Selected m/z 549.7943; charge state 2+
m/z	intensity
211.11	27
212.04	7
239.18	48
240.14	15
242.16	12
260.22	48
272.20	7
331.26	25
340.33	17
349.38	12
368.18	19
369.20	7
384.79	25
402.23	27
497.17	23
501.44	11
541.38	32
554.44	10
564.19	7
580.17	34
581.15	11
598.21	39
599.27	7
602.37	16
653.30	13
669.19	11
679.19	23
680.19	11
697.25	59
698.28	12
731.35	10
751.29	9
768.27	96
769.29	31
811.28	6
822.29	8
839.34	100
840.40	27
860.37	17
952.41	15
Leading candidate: QQE(-18.01)ETVAALK (confidence 0.60); alternatively QQEE(-18.01)TVAALK (confidence 0.25)
Positional isomers that this scan does not fully resolve.
Protein: 5-methyltetrahydropteroyltriglutamate--homocysteine methyltransferase (metE, P80877) | Position in protein: 736-745 | Observed mass: 1097.574 Da
Ion assignments for the leading candidate: 260.22 [y2]; 331.26 [y3]; 402.23 [y4]; 501.44 [y5]; 602.37 [y6]; 731.35 [y7]; 368.18 [b3]; 497.17 [b4]; 598.21 [b5]; 697.25 [b6]; 768.27 [b7]; 839.34 [b8]; 952.41 [b9]; 242.16 [y2-H2O]; 239.18 [b2-H2O]; 580.17 [b5-H2O]; 679.19 [b6-H2O]; 751.29 [b7-NH3]; 822.29 [b8-NH3]; 811.28 [a8]; 599.27 [b5 isotope]; 680.19 [b6-H2O isotope]; 698.28 [b6 isotope]; 769.29 [b7 isotope]; 840.40 [b8 isotope]

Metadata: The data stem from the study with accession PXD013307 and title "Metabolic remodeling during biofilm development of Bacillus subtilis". Sample species: Bacillus subtilis subsp. subtilis NCIB 3610 = ATCC 6051 = DSM 10. Digested with trypsin. The peptide ions were fragmented by HCD. The fragment scans are low resolution (about ±0.5 m/z).